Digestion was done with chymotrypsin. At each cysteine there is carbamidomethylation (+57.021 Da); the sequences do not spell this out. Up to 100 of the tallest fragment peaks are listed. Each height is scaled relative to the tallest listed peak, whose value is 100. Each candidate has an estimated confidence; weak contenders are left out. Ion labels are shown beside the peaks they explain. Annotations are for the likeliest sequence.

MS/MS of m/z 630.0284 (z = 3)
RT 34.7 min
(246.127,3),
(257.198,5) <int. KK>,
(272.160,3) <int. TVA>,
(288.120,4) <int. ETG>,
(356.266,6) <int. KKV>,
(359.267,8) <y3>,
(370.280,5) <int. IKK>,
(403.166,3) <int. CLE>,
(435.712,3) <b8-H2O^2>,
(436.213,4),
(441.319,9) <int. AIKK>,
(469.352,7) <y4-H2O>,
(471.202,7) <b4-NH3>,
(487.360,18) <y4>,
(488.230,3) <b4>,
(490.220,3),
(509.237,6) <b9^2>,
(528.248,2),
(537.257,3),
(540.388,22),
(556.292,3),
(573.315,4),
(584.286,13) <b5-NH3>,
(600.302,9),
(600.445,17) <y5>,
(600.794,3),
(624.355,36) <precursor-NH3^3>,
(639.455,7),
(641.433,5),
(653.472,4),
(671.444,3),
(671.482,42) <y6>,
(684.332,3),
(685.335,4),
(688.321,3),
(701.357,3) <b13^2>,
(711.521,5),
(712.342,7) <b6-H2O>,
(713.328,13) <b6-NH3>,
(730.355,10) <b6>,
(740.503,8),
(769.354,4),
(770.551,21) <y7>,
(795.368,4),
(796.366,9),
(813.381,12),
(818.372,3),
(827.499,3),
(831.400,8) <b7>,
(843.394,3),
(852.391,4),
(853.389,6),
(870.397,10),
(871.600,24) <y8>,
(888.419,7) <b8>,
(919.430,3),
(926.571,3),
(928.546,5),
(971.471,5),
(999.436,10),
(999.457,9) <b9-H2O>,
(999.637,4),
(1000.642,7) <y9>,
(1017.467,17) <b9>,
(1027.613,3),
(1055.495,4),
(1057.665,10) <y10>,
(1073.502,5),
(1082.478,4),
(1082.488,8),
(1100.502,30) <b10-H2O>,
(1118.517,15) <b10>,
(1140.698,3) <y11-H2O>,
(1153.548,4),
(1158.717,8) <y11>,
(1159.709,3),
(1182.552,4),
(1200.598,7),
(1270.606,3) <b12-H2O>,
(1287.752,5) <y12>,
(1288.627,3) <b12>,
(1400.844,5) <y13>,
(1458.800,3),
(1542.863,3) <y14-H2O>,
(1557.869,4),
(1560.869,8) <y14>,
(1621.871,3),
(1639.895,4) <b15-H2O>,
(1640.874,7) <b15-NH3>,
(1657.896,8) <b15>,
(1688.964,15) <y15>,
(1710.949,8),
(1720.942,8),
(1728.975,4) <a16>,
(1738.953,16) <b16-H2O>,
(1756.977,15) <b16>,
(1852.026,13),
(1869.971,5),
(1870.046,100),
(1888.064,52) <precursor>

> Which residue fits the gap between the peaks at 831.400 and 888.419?
The match is glycine (G): gap 57.019, residue mass 57.021.

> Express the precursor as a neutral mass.
Take the m/z, subtract 1.00728, multiply what remains by 3, and you get 1887.063 Da.

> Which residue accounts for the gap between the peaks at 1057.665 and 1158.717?
The separation is 101.052, consistent with threonine (T) at residue mass 101.048.

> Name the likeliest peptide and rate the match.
{"QAKCLETGETVAIKKVL": "99%"}

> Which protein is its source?
Shaggy-related protein kinase epsilon (ASK5, Q8VZD5), residues 90 to 106; it is shared, with other genes numbering 11.

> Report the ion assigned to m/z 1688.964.
m/z 1688.964 represents y15, namely the last 15 residues (KCLETGETVAIKKVL), charge 1+.

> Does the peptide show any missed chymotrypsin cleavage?
Missed sites: 1, after L5.

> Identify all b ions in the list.
b4, b6, b7, b8, b9, b10, b12, b13, b15 and b16.